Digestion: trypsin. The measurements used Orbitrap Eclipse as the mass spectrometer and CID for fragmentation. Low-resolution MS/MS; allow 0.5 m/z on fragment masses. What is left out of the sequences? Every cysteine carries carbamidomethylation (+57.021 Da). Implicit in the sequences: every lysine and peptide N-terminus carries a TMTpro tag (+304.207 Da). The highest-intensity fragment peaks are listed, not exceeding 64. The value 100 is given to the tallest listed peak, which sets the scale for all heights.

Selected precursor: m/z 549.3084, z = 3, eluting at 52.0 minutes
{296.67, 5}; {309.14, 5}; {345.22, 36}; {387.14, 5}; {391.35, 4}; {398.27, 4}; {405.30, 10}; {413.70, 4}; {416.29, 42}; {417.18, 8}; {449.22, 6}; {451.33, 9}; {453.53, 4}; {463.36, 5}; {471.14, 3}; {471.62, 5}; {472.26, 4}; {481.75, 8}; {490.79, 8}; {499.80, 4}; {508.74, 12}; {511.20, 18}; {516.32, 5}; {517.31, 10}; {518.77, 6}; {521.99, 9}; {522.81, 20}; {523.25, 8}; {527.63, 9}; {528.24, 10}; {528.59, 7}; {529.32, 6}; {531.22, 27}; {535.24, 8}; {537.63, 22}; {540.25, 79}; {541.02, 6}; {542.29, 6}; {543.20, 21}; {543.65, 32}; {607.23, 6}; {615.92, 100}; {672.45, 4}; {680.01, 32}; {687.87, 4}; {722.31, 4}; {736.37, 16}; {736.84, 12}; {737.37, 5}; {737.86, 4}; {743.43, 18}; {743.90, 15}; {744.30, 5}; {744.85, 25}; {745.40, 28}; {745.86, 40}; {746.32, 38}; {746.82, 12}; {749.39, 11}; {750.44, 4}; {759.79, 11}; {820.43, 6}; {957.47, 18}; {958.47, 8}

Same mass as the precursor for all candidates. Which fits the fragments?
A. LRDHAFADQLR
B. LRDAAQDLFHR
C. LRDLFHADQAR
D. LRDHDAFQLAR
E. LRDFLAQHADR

A: LRDHAFADQLR. The counts of b and y ions that match are 12 for A, 5 for B, 4 for C, 6 for D and 5 for E.

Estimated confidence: 0.99
Annotated peaks: y3 at 416.29, y4 at 531.22, y6 at 749.39, y7 at 820.43, y8 at 957.47, b3²⁺ at 345.22, b5²⁺ at 449.22, b6²⁺ at 522.81, b8²⁺ at 615.92, b9²⁺ at 680.01, b10²⁺ at 736.37, y3-H2O at 398.27, b3-NH3 at 672.45, p-H2O³⁺ at 543.65, y3 13C at 417.18, y6 13C at 750.44, y8 13C at 958.47